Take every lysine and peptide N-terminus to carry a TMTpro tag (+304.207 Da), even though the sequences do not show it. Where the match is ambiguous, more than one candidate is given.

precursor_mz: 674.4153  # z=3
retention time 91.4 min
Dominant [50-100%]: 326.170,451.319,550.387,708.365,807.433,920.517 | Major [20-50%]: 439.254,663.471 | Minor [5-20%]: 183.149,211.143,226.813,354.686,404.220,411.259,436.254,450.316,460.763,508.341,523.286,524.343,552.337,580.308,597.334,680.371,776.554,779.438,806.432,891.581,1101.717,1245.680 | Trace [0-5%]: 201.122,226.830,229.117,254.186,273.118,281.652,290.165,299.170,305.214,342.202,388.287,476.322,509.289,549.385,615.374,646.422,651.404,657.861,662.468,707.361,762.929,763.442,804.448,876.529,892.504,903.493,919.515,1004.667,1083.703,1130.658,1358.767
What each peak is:
  451.319 y1
  550.387 y2
  663.471 y3
  776.554 y4
  891.581 y5
  1004.667 y6
  1101.717 y7
  436.254 b1
  523.286 b2
  580.308 b3
  708.365 b4
  807.433 b5
  920.517 b6
  1130.658 b8
  1245.680 b9
  1358.767 b10
  1083.703 y7-18
  903.493 b6-17
  680.371 a4
  779.438 a5
  183.149 internal-LP-28
  201.122 internal-LD-28
  211.143 internal-LP
  229.117 internal-LD
  273.118 internal-SGQ
  326.170 internal-PLD
  342.202 internal-LDL
  439.254 internal-LPLD
  552.337 internal-PLDLL
  651.404 internal-PLDLLV
  305.214 cleaved tag
Suggested sequence: MSGQVLPLDLLVK
Confidence in the match: 99%
Alternatives: -
Theoretical neutral mass: 2020.2252 Da; Precursor error: -0.5 ppm; Bonds covered: 12 of 12; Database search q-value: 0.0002; Species: Bdellovibrio bacteriovorus; Observed mass: 2020.224 Da

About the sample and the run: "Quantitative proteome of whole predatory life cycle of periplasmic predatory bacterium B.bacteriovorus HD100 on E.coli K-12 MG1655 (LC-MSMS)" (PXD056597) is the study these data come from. Sample: Bdellovibrio bacteriovorus HD100. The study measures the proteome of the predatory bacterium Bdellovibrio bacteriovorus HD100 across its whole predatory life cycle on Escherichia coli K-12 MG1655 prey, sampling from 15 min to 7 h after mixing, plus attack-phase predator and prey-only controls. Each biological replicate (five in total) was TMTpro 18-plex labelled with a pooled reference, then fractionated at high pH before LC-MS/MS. Recorded for this sample: strain: HD100 and K-12 MG1655; material: cell pellet; genotype: wild type; medium: Ca/HEPES buffer. The proteins underwent trypsin digestion. Instrument of acquisition: Orbitrap Fusion Lumos.